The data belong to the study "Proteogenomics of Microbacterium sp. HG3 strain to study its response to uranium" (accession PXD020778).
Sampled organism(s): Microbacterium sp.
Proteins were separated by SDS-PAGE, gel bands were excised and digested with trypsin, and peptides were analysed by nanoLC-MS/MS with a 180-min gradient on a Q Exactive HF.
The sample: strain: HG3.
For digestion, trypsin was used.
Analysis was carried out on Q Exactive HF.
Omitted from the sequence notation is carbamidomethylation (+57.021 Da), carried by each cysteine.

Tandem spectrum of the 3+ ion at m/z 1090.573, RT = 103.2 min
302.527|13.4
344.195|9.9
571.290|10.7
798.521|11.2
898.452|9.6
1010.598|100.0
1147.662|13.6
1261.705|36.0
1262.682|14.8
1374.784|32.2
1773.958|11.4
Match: GSTFTLNNYGGLGVDGSAAIINHPDVAILGIGR
Estimated confidence: about even
Marked peaks:
798.521,y8
1010.598,y10
1147.662,y11
1261.705,y12
1374.784,y13